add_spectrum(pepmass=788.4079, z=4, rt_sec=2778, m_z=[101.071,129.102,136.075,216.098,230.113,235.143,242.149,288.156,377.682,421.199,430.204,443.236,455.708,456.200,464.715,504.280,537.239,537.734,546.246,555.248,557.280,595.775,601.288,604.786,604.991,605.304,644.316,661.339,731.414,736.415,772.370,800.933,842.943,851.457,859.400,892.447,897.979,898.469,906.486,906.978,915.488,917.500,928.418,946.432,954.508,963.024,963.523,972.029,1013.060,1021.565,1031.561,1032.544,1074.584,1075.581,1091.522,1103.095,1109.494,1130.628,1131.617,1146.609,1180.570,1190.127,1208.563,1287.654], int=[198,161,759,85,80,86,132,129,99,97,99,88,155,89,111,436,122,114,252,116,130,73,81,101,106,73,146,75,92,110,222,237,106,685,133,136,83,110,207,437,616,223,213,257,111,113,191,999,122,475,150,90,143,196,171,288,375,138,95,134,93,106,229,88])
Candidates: {"GRTQGGSQSSYVLQTEELVVNKQQRETK": 0.99}
Modified residues: none; Elemental formula: C131H220N42O48; Theoretical neutral mass: 3149.6065 Da; Error: -1.3 ppm; Matched intensity: 79%; Bonds covered: 14 of 27; Protein match: Semenogelin-2 (SEMG2, Q02383); Measured neutral mass: 3149.602 Da
Explained peaks:
m/z 1031.56: y8
m/z 1130.63: y9
m/z 736.42: y12^2+
m/z 800.93: y13^2+
m/z 851.46: y14^2+
m/z 915.49: y15^2+
m/z 972.03: y16^2+
m/z 1021.57: y17^2+
m/z 1103.10: y18^2+
m/z 1146.61: y19^2+
m/z 1190.13: y20^2+
m/z 443.24: b4
m/z 557.28: b6
m/z 644.32: b7
m/z 772.37: b8
m/z 859.40: b9
m/z 430.20: b9^2+
m/z 946.43: b10
m/z 1109.49: b11
m/z 555.25: b11^2+
m/z 1208.56: b12
m/z 604.79: b12^2+
m/z 129.10: y1-H2O
m/z 842.94: y14-NH3^2+
m/z 906.49: y15-H2O^2+
m/z 906.98: y15-NH3^2+
m/z 963.02: y16-H2O^2+
m/z 963.52: y16-NH3^2+
m/z 1013.06: y17-NH3^2+
m/z 377.68: b8-H2O^2+
m/z 421.20: b9-H2O^2+
m/z 928.42: b10-H2O
m/z 464.72: b10-H2O^2+
m/z 546.25: b11-H2O^2+
m/z 595.78: b12-H2O^2+
m/z 1180.57: a12
m/z 216.10: int(SQ)
m/z 230.11: int(TQ)
m/z 242.15: int(LQ)
m/z 504.28: int(YVLQ)
m/z 101.07: Imm-Q
m/z 136.08: Imm-Y

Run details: Biological source: Homo sapiens. Conditions of this sample: material: ejaculated spermatozoa. Enzyme: trypsin. The experiment used HCD for fragmentation.